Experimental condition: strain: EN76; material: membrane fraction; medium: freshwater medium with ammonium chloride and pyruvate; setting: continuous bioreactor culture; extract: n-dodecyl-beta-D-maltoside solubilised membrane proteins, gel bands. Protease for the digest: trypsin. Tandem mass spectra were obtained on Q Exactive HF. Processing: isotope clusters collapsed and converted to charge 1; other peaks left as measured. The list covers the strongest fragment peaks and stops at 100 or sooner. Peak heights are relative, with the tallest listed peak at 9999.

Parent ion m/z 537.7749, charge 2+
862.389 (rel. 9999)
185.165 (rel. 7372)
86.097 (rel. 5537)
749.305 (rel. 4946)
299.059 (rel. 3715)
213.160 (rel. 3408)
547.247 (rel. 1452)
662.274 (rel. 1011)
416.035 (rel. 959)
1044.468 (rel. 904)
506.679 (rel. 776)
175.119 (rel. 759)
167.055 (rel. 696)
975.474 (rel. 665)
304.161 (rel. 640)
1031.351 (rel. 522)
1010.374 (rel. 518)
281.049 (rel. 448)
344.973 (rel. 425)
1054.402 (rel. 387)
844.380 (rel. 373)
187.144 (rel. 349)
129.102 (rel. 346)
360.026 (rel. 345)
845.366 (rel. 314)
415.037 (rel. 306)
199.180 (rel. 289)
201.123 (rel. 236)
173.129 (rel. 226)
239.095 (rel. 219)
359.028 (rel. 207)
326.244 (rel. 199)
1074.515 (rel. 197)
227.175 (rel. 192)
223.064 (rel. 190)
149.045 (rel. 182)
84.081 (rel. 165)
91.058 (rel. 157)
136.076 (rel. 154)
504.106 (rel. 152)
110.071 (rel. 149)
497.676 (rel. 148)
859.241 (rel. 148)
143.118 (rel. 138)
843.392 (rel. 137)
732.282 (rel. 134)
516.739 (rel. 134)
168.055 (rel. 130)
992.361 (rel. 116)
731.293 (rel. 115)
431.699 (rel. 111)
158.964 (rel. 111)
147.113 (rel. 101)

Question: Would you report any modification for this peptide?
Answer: No, nothing to report.

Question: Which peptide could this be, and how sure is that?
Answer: VILSDNEER 99%

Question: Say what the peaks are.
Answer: 86.097 (imm. L/I) | 173.129 (int(LS-CO)) | 175.119 (y1) | 185.165 (a2) | 199.180 (int(IL-CO)) | 201.123 (int(LS)) | 213.160 (b2) | 227.175 (int(IL)) | 304.161 (y2) | 326.244 (b3) | 431.699 (y7(2+)) | 547.247 (y4) | 662.274 (y5) | 731.293 (y6-H2O) | 732.282 (y6-NH3) | 749.305 (y6) | 844.380 (y7-H2O) | 845.366 (y7-NH3) | 862.389 (y7) | 975.474 (y8)

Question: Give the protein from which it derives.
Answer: Uncharacterized protein (NVIE_017570, A0A060HLC3), residues 467 to 475.

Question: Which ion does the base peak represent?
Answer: m/z 862.389 is assigned as y7, that is, the last 7 residues (LSDNEER), charge 1+.

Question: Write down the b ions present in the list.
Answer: b2 and b3.

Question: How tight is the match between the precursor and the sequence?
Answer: The calculated value is m/z 537.7749, and the resulting error is -0.1 ppm.